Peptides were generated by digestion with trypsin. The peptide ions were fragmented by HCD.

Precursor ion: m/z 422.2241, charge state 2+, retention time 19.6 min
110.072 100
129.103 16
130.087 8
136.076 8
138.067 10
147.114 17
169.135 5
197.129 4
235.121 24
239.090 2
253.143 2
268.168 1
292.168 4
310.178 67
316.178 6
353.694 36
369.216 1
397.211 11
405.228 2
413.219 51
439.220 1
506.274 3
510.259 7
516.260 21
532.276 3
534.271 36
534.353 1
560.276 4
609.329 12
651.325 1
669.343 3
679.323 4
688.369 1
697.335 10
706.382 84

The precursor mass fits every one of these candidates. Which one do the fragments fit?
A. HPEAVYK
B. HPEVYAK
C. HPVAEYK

C (HPVAEYK).

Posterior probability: 99%
Peaks accounted for:
immonium H	110.07
y6	706.38
y2	310.18
p-H2O++	413.22
y6++	353.69
b5	534.27
b2	235.12
b5-H2O	516.26
y1	147.11
y1-H2O	129.10
y5	609.33
internal PVAE	397.21
b6	697.34
immonium Y	136.08
y1-NH3	130.09
y4	510.26
b3-H2O	316.18
internal PV-CO	169.14
y2-H2O	292.17
internal PVAEY	560.28
b6-H2O	679.32
internal PV	197.13
a6	669.34
a5	506.27
b4	405.23
y6-H2O	688.37
internal PVA	268.17
y3	439.22